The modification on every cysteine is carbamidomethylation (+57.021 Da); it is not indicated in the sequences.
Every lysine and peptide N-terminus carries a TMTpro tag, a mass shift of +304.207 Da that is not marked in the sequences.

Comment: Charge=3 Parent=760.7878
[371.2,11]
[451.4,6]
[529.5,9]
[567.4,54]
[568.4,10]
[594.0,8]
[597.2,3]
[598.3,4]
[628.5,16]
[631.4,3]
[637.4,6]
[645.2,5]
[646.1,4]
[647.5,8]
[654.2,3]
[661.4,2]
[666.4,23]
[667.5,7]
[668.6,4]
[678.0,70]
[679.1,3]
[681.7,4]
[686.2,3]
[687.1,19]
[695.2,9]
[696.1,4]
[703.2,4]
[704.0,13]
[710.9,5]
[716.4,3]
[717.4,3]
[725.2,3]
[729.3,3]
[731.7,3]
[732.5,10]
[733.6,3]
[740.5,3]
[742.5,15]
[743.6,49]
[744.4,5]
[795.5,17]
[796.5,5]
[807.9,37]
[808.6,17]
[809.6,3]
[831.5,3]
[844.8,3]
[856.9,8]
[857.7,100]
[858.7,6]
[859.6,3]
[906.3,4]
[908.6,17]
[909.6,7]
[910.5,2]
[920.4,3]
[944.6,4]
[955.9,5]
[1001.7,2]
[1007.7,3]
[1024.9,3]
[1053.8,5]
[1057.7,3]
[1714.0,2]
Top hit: LNEAVLLESVLEVPVPVR (prob. 99%)
PTMs: only the fixed ones
Mass error: -0.4 ppm
Cleavages seen: 13 of 17
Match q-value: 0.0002
Protein: Anion exchange protein 3 (SLC4A3, P48751)
Species: Homo sapiens
Measured neutral mass: 2279.342 Da
Order taken from the database: L1-E3, P14-V15, P16-V17
Identified fragments: 371.2 y3; 529.5 b7(2+); 567.4 y5; 568.4 y5 13C; 594.0 b8(2+); 628.5 b9-H2O(2+); 637.4 b9(2+); 661.4 b3; 666.4 y6; 667.5 y6 13C; 678.0 b10-H2O(2+); 687.1 b10(2+); 732.5 b4; 733.6 b4 13C; 743.6 b11(2+); 795.5 y7; 796.5 y7 13C; 807.9 b12(2+); 831.5 b5; 857.7 b13(2+); 908.6 y8; 909.6 y8 13C; 944.6 b6; 1007.7 y9; 1053.8 b17(2+); 1057.7 b7; 1714.0 b13

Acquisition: The sample comes from Homo sapiens. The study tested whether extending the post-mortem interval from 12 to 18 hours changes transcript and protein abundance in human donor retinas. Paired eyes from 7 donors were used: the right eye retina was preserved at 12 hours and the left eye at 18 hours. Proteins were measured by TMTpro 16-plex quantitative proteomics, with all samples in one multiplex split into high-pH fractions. Experimental condition: material: retina (macular punch inferior to fovea); mixed in multiplex: post-mortem interval 12 h and 18 h, 7 donors; fraction: high pH fraction 27% acetonitrile. The proteins underwent trypsin digestion. Fragmentation was carried out by CID, with Orbitrap Eclipse as the instrument. The fragment scans are low resolution (about ±0.5 m/z).